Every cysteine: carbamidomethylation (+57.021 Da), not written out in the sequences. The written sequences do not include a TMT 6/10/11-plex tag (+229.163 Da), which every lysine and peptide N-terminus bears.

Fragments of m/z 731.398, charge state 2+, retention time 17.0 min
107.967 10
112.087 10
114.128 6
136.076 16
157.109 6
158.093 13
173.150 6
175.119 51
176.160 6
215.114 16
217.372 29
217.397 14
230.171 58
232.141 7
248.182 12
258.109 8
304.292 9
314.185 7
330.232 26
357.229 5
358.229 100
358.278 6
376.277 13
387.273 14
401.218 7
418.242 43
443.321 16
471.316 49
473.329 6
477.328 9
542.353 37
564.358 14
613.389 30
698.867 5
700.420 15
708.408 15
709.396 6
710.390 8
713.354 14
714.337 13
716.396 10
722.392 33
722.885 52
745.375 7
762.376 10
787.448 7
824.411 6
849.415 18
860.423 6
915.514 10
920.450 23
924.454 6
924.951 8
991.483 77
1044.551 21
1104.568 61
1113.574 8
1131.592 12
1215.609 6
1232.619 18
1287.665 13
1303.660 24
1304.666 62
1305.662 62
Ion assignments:
| m/z | ion |
|---|---|
| 175.119 | y1 |
| 232.141 | y2 |
| 418.242 | y4 |
| 762.376 | y7 |
| 849.415 | y8 |
| 920.450 | y9 |
| 991.483 | y10 |
| 1104.568 | y11 |
| 358.229 | b1 |
| 471.316 | b2 |
| 542.353 | b3 |
| 613.389 | b4 |
| 700.420 | b5 |
| 787.448 | b6 |
| 915.514 | b7 |
| 1044.551 | b8 |
| 1131.592 | b9 |
| 1287.665 | b11 |
| 157.109 | y1-18 |
| 158.093 | y1-17 |
| 215.114 | y2-17 |
| 314.185 | y3-17 |
| 401.218 | y4-17 |
| 1113.574 | b9-18 |
| 330.232 | a1 |
| 443.321 | a2 |
| 722.392 | p-18(2+) |
| 722.885 | p-17(2+) |
| 258.109 | int QE |
| 112.087 | imm(R-17) |
| 230.171 | cleaved tag |
Candidate: QIAASSQESVGR [secure]
PTMs: only the fixed ones
Elemental formula: C57[13C]4H105N18[15N]O22
Share of listed intensity explained: 65%
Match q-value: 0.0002
Source protein: Delta-1-pyrroline-5-carboxylate synthase (Aldh18a1, A0A8I6AAN3)
Organism: Rattus norvegicus
Order not fixed by the main ion series: none

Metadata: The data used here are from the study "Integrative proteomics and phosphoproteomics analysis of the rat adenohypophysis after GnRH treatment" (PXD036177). Sample species: Rattus norvegicus. Sample details: material: adenohypophysis; multiplexed conditions: negative control and GnRH (gonadorelin) treated. Proteolytic enzyme: trypsin. Instrument and fragmentation method: Q Exactive HF, HCD.